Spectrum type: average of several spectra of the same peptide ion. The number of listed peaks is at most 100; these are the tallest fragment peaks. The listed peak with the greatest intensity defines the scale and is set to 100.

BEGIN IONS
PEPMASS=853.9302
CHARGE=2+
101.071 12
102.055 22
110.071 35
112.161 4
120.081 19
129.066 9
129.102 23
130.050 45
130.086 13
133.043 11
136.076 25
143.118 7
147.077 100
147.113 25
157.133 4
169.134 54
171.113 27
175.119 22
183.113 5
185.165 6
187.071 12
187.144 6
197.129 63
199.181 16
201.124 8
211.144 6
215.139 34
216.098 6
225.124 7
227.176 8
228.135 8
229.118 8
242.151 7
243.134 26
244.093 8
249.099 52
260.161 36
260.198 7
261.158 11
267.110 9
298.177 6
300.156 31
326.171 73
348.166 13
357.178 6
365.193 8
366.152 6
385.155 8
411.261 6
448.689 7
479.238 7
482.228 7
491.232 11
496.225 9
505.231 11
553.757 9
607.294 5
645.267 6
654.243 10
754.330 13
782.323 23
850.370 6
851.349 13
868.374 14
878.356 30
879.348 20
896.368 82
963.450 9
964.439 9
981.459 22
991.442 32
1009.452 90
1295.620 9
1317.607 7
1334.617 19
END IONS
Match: ELC(cam)QNHNIPVELIQ, probability 99%
Modifications: carbamidomethylation on C3 | Chemical formula: C73H119N21O24S | Residues the ladder does not order: E1-L2, C3-N5, V10-E11
Marked peaks: y1 at 147.077, y2 at 260.161, b2 at 243.134, b5 at 645.267, b6 at 782.323, b7 at 896.368, b7^2 at 448.689, b8 at 1009.452, b8^2 at 505.231, b9^2 at 553.757, b11 at 1334.617, y1-H2O at 129.066, y1-NH3 at 130.050, y2-H2O at 242.151, b2-H2O at 225.124, b3-H2O at 385.155, b7-H2O at 878.356, b7-NH3 at 879.348, b8-H2O at 991.442, b8-H2O^2 at 496.225, a1 at 102.055, a2 at 215.139, a6 at 754.330, a7 at 868.374, a8 at 981.459, PV-CO internal at 169.134, PV internal at 197.129, LI-CO internal at 199.181, VE-CO internal at 201.124, IP internal at 211.144, LI internal at 227.176, NI internal at 228.135, VE internal at 229.118, PVE internal at 326.171, HNI internal at 365.193, NHN internal at 366.152, NHNI internal at 479.238, immonium Q at 101.071, immonium H at 110.071, immonium C(cam) at 133.043

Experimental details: The biological material was derived from Escherichia coli. Tandem mass spectra were obtained by HCD.